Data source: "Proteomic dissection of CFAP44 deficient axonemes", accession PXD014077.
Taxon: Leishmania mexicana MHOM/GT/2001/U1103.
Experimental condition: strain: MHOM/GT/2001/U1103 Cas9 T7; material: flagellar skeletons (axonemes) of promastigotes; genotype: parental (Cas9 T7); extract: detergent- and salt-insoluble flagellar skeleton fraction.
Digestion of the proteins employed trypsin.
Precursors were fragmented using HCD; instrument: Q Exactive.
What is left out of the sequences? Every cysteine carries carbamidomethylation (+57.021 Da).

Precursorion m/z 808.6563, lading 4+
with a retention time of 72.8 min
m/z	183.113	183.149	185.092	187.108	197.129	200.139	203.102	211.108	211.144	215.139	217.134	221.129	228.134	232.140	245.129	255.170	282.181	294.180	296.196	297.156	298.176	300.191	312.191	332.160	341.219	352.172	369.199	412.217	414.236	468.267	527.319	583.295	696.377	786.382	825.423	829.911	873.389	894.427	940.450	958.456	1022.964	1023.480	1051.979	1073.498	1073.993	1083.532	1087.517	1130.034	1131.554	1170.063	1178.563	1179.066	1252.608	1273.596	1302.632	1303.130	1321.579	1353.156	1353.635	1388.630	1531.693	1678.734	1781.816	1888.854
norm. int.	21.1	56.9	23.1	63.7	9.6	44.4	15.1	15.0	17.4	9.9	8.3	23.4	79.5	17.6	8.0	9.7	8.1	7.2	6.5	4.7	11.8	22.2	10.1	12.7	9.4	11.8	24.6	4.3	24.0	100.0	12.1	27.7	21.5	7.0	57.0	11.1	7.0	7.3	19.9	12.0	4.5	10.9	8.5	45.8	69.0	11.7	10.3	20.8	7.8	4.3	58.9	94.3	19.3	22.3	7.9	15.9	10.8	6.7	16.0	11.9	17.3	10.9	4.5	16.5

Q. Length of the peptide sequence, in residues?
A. 27 residues.

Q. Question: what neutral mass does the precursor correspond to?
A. 3230.596 Da = 4 × (m/z − 1.00728).

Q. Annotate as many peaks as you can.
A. {"183.15": "int PI-CO", "185.09": "int TT-H2O", "187.11": "b2", "197.13": "int IT-H2O", "200.14": "int LN-CO", "203.10": "int TT", "211.14": "int PI", "215.14": "int IT", "217.13": "int FP-CO", "228.13": "int LN", "232.14": "y2", "245.13": "int FP", "282.18": "b3-H2O", "294.18": "int PIT-H2O", "300.19": "b3", "312.19": "int PIT", "341.22": "int LNI", "352.17": "y3-NH3", "369.20": "y3", "414.24": "b4", "468.27": "y4", "527.32": "b5", "583.30": "y5", "696.38": "y6", "825.42": "y7", "940.45": "y8", "958.46": "y15²⁺", "1022.96": "y16²⁺", "1073.50": "y17²⁺", "1073.99": "y17²⁺ 13C", "1087.52": "y9", "1130.03": "y18²⁺", "1170.06": "y19-NH3²⁺", "1178.56": "y19²⁺", "1179.07": "y19²⁺ 13C", "1273.60": "y10", "1302.63": "y21²⁺", "1303.13": "y21²⁺ 13C", "1353.16": "y22²⁺", "1388.63": "y11"}

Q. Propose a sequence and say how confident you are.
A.
#1 SVLNITTFPITEEELRDWFDELDVHGR [99%]

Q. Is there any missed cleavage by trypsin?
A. Missed cleavage count: 1; located after R16.

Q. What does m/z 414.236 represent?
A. m/z 414.236 is assigned as b4, that is, the first 4 residues (SVLN), charge 1+.

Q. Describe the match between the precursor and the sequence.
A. A theoretical m/z of 808.6544 puts the error at +2.4 ppm.